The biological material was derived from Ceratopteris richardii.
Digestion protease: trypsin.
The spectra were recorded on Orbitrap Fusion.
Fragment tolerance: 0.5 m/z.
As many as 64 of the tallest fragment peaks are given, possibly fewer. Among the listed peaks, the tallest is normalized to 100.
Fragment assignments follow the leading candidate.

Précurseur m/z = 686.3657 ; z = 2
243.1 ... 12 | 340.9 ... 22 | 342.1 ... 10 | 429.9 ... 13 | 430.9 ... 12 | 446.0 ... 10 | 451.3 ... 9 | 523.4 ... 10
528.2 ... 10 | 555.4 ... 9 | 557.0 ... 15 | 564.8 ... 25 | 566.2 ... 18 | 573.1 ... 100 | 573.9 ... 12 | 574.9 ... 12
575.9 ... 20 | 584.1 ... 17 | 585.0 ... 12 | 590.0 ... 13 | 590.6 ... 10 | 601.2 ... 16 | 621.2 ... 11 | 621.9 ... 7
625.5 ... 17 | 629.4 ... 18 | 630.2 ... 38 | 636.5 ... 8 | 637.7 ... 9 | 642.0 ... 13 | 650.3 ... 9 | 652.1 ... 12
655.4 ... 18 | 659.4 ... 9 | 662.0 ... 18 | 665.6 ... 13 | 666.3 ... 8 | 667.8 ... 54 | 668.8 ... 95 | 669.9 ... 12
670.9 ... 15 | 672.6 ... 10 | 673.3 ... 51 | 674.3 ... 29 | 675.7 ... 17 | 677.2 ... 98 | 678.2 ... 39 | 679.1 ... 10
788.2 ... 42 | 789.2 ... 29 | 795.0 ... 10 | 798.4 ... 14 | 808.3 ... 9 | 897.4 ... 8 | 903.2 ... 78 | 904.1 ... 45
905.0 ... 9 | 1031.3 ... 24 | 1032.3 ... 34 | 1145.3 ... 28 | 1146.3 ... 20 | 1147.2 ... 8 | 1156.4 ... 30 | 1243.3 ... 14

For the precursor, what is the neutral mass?
M = (m/z − 1.00728) × 2 = 1370.717 Da.

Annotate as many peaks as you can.
| m/z | ion |
|---|---|
| 340.9 | b3 |
| 446.0 | y4 |
| 528.2 | b9^2 |
| 573.1 | y10^2 |
| 584.1 | b5 |
| 630.2 | y11^2 |
| 673.3 | y6 |
| 674.3 | y6+i |
| 677.2 | prec-18^2 |
| 788.2 | y7 |
| 903.2 | y8 |
| 904.1 | y8+i |
| 1031.3 | y9 |
| 1145.3 | y10 |
| 1146.3 | y10+i |

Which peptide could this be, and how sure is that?
IINKDDVQEAAR, high, 99%

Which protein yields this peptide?
Glucose-1-phosphate adenylyltransferase (KP509_04G056800, A0A8T2UX83), residues 491 to 502.